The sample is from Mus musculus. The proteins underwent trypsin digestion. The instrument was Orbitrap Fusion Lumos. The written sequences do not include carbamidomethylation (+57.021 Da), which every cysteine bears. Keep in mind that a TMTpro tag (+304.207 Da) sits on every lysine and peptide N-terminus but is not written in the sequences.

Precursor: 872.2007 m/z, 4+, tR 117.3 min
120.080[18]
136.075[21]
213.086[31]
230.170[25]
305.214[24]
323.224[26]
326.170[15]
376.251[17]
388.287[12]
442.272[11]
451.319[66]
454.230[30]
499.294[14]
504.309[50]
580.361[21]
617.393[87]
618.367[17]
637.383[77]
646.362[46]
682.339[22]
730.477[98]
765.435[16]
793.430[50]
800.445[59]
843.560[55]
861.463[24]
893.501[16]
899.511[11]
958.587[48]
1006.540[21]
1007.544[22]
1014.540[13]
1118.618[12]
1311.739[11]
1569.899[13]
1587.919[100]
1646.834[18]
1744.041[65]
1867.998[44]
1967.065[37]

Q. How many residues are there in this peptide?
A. Residues: 25.

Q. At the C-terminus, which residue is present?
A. K, lysine.

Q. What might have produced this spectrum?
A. AQILLDCGEDNICVPDLQLDVYGEK
Posterior probability: 99%

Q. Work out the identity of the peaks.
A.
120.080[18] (?)
136.075[21] (Imm-Y)
213.086[31] (int(PD))
230.170[25] (?)
305.214[24] (whole tag)
323.224[26] (?)
326.170[15] (int(PDL))
376.251[17] (b1)
388.287[12] (?)
442.272[11] (?)
451.319[66] (y1)
454.230[30] (int(PDLQ))
499.294[14] (?)
504.309[50] (b2)
580.361[21] (y2)
617.393[87] (b3)
618.367[17] (?)
637.383[77] (y3)
646.362[46] (?)
682.339[22] (int(PDLQLD))
730.477[98] (b4)
765.435[16] (?)
793.430[50] (?)
800.445[59] (y4)
843.560[55] (b5)
861.463[24] (?)
893.501[16] (?)
899.511[11] (y5)
958.587[48] (b6)
1006.540[21] (?)
1007.544[22] (?)
1014.540[13] (y6)
1118.618[12] (b7)
1311.739[11] (?)
1569.899[13] (?)
1587.919[100] (?)
1646.834[18] (b12)
1744.041[65] (?)
1867.998[44] (?)
1967.065[37] (?)

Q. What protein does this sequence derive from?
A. Integrin alpha-5 (Itga5, P11688), residues 642 to 666.

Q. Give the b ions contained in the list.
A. b1, b2, b3, b4, b5, b6, b7 and b12.

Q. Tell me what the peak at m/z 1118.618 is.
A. m/z 1118.618 is b7: the first 7 residues (AQILLDC), charge 1+.